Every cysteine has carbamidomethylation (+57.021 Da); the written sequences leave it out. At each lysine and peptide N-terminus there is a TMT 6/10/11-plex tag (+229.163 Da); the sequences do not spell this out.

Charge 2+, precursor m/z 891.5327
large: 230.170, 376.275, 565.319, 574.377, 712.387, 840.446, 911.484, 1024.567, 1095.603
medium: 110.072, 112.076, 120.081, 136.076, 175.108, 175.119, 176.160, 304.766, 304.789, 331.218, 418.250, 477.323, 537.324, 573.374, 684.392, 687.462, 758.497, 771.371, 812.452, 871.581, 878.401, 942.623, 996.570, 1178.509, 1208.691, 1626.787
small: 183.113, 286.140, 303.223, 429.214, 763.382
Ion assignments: 376.275 [y1] | 477.323 [y2] | 574.377 [y3] | 687.462 [y4] | 758.497 [y5] | 871.581 [y6] | 942.623 [y7] | 331.218 [b1] | 418.250 [b2] | 565.319 [b3] | 712.387 [b4] | 840.446 [b5] | 911.484 [b6] | 1024.567 [b7] | 1095.603 [b8] | 1208.691 [b9] | 303.223 [a1] | 537.324 [a3] | 684.392 [a4] | 812.452 [a5] | 996.570 [a7] | 120.081 [imm(F)] | 230.170 [intact tag]
ID: TSFFQALAIPTK 99%
Explained intensity: 82%
Measured neutral mass: 1781.051 Da

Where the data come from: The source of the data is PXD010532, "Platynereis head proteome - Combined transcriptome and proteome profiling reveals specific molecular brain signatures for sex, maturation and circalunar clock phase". The sample is from Platynereis dumerilii. The study profiles head proteomes of the marine annelid Platynereis dumerilii across sex, sexual maturation stage (immature, premature, mature) and circalunar phase (new moon versus free-running full moon), alongside transcriptomes from the same samples. A second TMT set compared immature animals at new moon and free-running full moon to confirm the strong lunar regulation of proteins. Recorded for this sample: material: head; time: immature; mixed in run: new moon and free-running full moon, immature heads. The digesting enzyme was trypsin. The instrument was Q Exactive, and the fragmentation method was HCD.